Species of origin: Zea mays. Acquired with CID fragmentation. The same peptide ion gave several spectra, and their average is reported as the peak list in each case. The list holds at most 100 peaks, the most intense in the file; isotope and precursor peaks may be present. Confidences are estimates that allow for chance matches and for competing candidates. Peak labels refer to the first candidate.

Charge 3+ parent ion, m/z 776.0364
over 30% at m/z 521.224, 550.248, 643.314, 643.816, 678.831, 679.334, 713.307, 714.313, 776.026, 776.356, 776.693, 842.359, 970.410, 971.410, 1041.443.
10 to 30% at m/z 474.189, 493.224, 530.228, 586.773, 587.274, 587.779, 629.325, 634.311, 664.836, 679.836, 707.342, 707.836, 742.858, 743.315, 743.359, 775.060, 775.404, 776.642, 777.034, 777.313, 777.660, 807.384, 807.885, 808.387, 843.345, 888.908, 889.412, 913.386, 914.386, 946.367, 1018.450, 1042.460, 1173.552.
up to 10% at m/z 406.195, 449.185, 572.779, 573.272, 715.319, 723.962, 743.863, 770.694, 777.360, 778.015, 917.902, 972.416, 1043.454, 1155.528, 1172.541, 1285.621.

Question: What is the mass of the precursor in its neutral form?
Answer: 2325.087 Da = 3 × (m/z − 1.00728).

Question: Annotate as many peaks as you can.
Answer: 406.195 -> y4, 493.224 -> y5, 550.248 -> y6, 713.307 -> y7, 842.359 -> y8, 913.386 -> y9, 970.410 -> y10, 1041.443 -> y11, 521.224 -> y11 2+, 634.311 -> y13 2+, 946.367 -> b8, 530.228 -> b9 2+, 1172.541 -> b10, 586.773 -> b10 2+, 1285.621 -> b11, 643.314 -> b11 2+, 678.831 -> b12 2+, 707.342 -> b13 2+, 742.858 -> b14 2+, 807.384 -> b15 2+, 888.908 -> b16 2+, 1155.528 -> b10-NH3, 776.026 -> parent 3+, 587.274 -> b10 2+ iso1, 587.779 -> b10 2+ iso2, 643.816 -> b11 2+ iso1, 679.334 -> b12 2+ iso1, 679.836 -> b12 2+ iso2, 707.836 -> b13 2+ iso1, 714.313 -> y7 iso1, 715.319 -> y7 iso2, 743.359 -> b14 2+ iso1, 743.863 -> b14 2+ iso2, 776.356 -> parent 3+ iso1, 776.693 -> parent 3+ iso2, 777.034 -> parent 3+ iso3, 807.885 -> b15 2+ iso1, 808.387 -> b15 2+ iso2, 889.412 -> b16 2+ iso1, 914.386 -> y9 iso1, 971.410 -> y10 iso1, 972.416 -> y10 iso2, 1042.460 -> y11 iso1, 1043.454 -> y11 iso2

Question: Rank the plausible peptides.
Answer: {"YKN(deam)EGHDTIILAGAEYGSGSSR": "very strong"}

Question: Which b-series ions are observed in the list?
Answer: b8, b9, b10, b11, b12, b13, b14, b15 and b16.

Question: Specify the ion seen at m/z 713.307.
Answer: The identity of the m/z 713.307 peak is y7: the last 7 residues (YGSGSSR), charge 1+.